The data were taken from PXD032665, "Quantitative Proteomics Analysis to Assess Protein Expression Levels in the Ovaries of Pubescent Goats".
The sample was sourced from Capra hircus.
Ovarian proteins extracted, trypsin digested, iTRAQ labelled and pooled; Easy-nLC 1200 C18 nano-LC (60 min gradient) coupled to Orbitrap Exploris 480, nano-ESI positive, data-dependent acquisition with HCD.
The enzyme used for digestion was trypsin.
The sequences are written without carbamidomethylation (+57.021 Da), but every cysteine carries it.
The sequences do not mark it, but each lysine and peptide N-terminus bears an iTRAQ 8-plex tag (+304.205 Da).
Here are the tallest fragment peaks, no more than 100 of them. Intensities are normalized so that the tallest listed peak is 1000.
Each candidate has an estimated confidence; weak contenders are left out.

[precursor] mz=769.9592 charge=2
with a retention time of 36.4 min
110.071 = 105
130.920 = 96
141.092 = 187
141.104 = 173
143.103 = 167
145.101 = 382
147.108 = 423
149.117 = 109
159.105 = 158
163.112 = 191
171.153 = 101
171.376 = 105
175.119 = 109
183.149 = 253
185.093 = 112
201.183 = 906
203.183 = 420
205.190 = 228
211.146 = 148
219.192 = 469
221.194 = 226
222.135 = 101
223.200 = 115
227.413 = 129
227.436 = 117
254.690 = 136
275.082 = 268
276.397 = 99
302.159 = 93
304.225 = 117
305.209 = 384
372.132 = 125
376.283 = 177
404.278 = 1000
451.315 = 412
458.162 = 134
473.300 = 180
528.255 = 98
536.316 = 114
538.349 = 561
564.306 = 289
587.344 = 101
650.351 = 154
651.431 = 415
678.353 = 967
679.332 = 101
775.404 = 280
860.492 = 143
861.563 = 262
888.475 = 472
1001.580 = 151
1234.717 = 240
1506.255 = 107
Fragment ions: y1 +K at 451.315 | y2 +S at 538.349 | y3 +I at 651.431 | y5 +PI at 861.563 | b1 +V at 404.278 | b2 +C at 564.306 | b3 +N at 678.353 | b4 +P at 775.404 | b5 +I at 888.475 | b6 +I at 1001.580 | a1 at 376.283 | a2 at 536.316 | a3 at 650.351 | a5 at 860.492 | int. CNP at 372.132 | tag ion at 305.209
Suggested sequence: VCNPIISK, probability 99%
Molecular formula: C54[13C]14H119N17[15N]2O18S; Error: -4.7 ppm; Explained intensity: 45%; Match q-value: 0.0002; Source protein: Heat shock-related 70 kDa protein 2 (HSPA2, Q9TUG3); Taxon: Capra hircus; Measured neutral mass: 1537.904 Da; Residues whose order the peaks leave open: none